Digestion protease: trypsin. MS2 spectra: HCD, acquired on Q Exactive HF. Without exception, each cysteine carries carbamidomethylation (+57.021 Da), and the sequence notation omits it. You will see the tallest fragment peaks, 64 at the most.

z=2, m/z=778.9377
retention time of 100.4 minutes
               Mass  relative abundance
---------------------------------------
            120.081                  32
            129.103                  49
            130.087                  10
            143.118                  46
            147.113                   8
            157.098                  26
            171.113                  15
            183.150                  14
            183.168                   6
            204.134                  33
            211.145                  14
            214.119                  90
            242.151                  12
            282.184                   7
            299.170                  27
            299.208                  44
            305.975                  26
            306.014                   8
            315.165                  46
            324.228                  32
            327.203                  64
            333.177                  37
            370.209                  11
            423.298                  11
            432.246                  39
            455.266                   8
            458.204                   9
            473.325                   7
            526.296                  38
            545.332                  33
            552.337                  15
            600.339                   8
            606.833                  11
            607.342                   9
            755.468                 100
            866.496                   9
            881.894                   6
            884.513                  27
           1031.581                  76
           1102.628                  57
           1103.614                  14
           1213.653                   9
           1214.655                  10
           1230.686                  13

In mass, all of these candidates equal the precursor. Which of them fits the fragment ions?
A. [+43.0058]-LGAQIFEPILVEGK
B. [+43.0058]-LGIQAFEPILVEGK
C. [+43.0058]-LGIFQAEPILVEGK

[+43.0058]-LGIQAFEPILVEGK (B).

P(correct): 90%
Labelled peaks:
  147.113 y1
  204.134 y2
  333.177 y3
  432.246 y4
  545.332 y5
  755.468 y7
  884.513 y8
  1031.581 y9
  1102.628 y10
  1230.686 y11
  157.098 b1
  214.119 b2
  327.203 b3
  455.266 b4
  526.296 b5
  130.087 y1-NH3
  315.165 y3-H2O
  866.496 y8-H2O
  1213.653 y11-NH3
  606.833 y11-H2O++
  129.103 a1
  299.208 a3
  143.118 int(GI-CO)
  171.113 int(GI)
  183.150 int(PI-CO)
  211.145 int(PI)
  242.151 int(IQ)
  299.170 int(GIQ)
  324.228 int(PIL)
  370.209 int(GIQA)
  423.298 int(PILV)
  552.337 int(PILVE)
  120.081 immonium F
  1214.655 y11-NH3 isotope